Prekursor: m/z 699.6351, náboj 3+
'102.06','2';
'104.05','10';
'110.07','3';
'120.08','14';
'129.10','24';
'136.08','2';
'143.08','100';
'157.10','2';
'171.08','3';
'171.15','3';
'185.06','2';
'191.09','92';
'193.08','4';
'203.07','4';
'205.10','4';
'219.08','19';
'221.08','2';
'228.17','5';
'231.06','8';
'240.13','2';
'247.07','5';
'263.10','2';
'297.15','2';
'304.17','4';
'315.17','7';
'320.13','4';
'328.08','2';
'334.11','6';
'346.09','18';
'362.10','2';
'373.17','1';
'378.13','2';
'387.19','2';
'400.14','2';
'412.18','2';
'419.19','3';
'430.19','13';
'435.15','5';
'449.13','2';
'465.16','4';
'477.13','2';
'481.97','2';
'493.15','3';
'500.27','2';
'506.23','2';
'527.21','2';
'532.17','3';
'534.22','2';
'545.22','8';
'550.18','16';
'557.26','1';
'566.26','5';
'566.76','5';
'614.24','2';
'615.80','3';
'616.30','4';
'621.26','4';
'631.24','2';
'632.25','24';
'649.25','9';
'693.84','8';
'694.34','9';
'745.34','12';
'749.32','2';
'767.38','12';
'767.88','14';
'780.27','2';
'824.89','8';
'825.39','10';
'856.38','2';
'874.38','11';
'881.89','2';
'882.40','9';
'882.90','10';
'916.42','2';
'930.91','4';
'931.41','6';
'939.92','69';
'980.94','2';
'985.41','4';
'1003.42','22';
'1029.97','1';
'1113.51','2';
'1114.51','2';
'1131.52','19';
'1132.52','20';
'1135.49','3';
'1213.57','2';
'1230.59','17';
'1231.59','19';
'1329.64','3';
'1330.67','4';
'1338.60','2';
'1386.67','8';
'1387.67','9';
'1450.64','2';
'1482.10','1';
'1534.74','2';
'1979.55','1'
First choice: SMDDDFGVVKEEISDDN[Ammonia-loss]AK
Match probability: 0.75
Other possibilities: something unlisted [0.25]
Ion assignments: 102.06 is imm. E | 104.05 is imm. M | 120.08 is imm. F | 129.10 is y1-H2O | 157.10 is internal-GV | 185.06 is internal-SD-H2O | 191.09 is a2 | 203.07 is internal-SD | 205.10 is internal-FG | 219.08 is b2 | 228.17 is internal-VK | 231.06 is internal-DD | 247.07 is internal-MD | 263.10 is internal-DF | 297.15 is y3-H2O | 304.17 is internal-FGV | 315.17 is y3 | 320.13 is internal-DFG | 328.08 is internal-DDN[Ammonia-loss] | 334.11 is b3 | 346.09 is internal-DDD | 362.10 is internal-MDD | 373.17 is y7++ | 378.13 is internal-DDF | 412.18 is y4-H2O | 419.19 is internal-DFGV | 430.19 is y4 | 435.15 is internal-DDFG | 449.13 is b4 | 477.13 is internal-MDDD | 493.15 is internal-DDDF | 500.27 is internal-KEEI | 527.21 is y5-H2O | 545.22 is y5 | 557.26 is y10-H2O++ | 566.26 is y10++ | 566.76 is y10++ isotope | 614.24 is y6-H2O | 615.80 is y11++ | 616.30 is y11++ isotope | 632.25 is y6 | 693.84 is y13++ | 694.34 is y13++ isotope | 745.34 is y7 | 767.38 is y14++ | 767.88 is y14++ isotope | 824.89 is y15++ | 825.39 is y15++ isotope | 874.38 is y8 | 882.40 is y16++ | 882.90 is y16++ isotope | 930.91 is y17-H2O++ | 931.41 is y17-NH3++ | 939.92 is y17++ | 985.41 is y9-H2O | 1003.42 is y9 | 1113.51 is y10-H2O | 1114.51 is y10-H2O isotope | 1131.52 is y10 | 1132.52 is y10 isotope | 1213.57 is y11-NH3 | 1230.59 is y11 | 1231.59 is y11 isotope | 1329.64 is y12 | 1386.67 is y13 | 1387.67 is y13 isotope

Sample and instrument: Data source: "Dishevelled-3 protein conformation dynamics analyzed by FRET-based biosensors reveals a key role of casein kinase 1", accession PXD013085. Material from Homo sapiens was analysed. Sample conditions: strain: HEK293; material: immunoprecipitated FLAG-DVL3 gel band from cells; genotype: FLAG-DVL3 overexpression; extract: TiO2 phosphopeptide enrichment; method: nanoLC-MS/MS DDA HCD, 65 min gradient. Proteolysis was carried out with trypsin. Spectra were acquired by HCD fragmentation.